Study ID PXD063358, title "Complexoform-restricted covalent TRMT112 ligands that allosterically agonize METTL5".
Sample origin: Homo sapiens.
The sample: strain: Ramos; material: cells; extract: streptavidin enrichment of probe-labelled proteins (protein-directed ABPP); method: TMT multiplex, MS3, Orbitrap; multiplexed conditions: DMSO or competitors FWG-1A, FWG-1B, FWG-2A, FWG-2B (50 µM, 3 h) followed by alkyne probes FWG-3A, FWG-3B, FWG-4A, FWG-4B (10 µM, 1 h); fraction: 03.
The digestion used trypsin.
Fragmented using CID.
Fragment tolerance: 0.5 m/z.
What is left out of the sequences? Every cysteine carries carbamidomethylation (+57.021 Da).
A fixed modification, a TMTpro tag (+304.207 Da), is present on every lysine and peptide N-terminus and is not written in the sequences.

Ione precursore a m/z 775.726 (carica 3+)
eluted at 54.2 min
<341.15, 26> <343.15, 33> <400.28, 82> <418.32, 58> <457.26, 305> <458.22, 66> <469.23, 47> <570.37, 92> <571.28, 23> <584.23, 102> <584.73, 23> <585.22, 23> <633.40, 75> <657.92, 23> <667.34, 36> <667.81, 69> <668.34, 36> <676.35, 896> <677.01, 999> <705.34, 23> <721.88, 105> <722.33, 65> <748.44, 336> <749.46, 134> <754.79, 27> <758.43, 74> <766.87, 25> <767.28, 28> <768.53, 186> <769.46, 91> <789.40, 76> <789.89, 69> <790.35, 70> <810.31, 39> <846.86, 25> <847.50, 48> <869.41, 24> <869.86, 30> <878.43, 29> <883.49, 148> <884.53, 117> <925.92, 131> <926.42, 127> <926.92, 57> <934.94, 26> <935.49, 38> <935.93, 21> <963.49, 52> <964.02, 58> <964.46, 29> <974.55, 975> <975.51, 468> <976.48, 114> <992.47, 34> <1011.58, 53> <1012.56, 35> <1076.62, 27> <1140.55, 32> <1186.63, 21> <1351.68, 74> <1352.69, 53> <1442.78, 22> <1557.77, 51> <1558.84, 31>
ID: LSQDPEPDQQDPTLGGPAR
Confidence in the match: 0.99
Mods: only the fixed ones; Calculated mass: 2324.1569 Da; Matched intensity: 66%; Backbone bonds with an ion: 12 of 18; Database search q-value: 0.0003; Protein's organism: Homo sapiens
Matched peaks:
| m/z | ion |
|---|---|
| 974.55 | b6 |
| 676.35 | y13^2+ |
| 975.51 | b6 isotope |
| 748.44 | b4 |
| 457.26 | y5 |
| 768.53 | y8 |
| 883.49 | y9 |
| 749.46 | b4 isotope |
| 925.92 | b14-H2O^2+ |
| 721.88 | b10^2+ |
| 570.37 | y6 |
| 769.46 | y8 isotope |
| 400.28 | y4 |
| 789.40 | y15^2+ |
| 633.40 | b3 |
| 1351.68 | y13 |
| 458.22 | y5 isotope |
| 418.32 | b1 |
| 1352.69 | y13 isotope |
| 1011.58 | y10 |
| 963.49 | b15^2+ |
| 1557.77 | b11 |
| 1012.56 | y10 isotope |
| 343.15 | y3 |
| 1558.84 | b11 isotope |
| 878.43 | b13^2+ |
| 934.94 | b14^2+ |
| 846.86 | y16^2+ |
| 869.41 | b13-H2O^2+ |
| 571.28 | y6 isotope |
| 657.92 | b9^2+ |
| 1442.78 | b10 |
| 1186.63 | b8 |